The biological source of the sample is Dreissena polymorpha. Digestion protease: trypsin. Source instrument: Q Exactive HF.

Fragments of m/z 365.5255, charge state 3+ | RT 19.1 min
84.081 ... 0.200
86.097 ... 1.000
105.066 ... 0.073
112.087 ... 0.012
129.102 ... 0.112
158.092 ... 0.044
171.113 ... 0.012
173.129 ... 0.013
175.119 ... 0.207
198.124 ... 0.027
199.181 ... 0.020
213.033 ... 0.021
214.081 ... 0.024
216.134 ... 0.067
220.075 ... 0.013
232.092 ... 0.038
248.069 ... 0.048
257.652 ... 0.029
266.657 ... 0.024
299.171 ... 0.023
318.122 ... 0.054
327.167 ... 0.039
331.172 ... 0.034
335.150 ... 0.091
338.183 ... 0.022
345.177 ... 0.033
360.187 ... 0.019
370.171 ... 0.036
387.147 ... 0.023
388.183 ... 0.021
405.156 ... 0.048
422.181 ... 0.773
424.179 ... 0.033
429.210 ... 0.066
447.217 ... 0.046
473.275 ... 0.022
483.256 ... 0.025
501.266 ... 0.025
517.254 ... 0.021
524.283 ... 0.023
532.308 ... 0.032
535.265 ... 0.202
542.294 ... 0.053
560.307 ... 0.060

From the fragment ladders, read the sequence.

Precursor at m/z 365.5255 and 3+, hence neutral mass 1093.555 Da.

y series | from C-terminus | start H2O + H+ (19.018):
y1 175.119: +156.101 = R
y2 335.150: +160.031 = C(+57.02)
y3 422.181: +87.031 = S
y4 535.265: +113.084 = L/I
Difference between MH+ and the last y ion: 559.30 = a stretch of undetermined residues

Starting from a proton (1.007), the b series reads from the N-terminus:
b2 216.134: +215.127 = perhaps K + S (order unknown)
b4 360.187: +144.053 = perhaps G + S (order unknown)
b5 447.217: +87.030 = S
b6 560.307: +113.090 = L/I

Combined: <gap 215.127><gap 144.053>SLLSC[Carbamidomethyl]R. These steps give only the mass of each gap. L stands for leucine or isoleucine, which have the same mass.

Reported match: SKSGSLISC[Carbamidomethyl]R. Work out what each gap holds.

215.127: SK, 215.127 by calculation
144.053: SG, 144.053 by calculation
The whole peptide comes to 1093.555 Da, against 1093.555 measured.

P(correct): 99%
Peak annotations:
| m/z | ion |
|---|---|
| 84.081 | immonium K-NH3 |
| 86.097 | immonium L/I |
| 112.087 | immonium R-NH3 |
| 158.092 | y1-NH3 |
| 175.119 | y1 |
| 198.124 | b2-H2O |
| 214.081 | internal SGS-H2O |
| 216.134 | b2 |
| 220.075 | internal SC[Carbamidomethyl]-CO |
| 232.092 | internal SGS |
| 248.069 | internal SC[Carbamidomethyl] |
| 318.122 | y2-NH3 |
| 335.150 | y2 |
| 345.177 | internal SGSL |
| 360.187 | b4 |
| 405.156 | y3-NH3 |
| 422.181 | y3 |
| 429.210 | b5-H2O |
| 447.217 | b5 |
| 517.254 | y4-H2O |
| 532.308 | a6 |
| 535.265 | y4 |
| 542.294 | b6-H2O |
| 560.307 | b6 |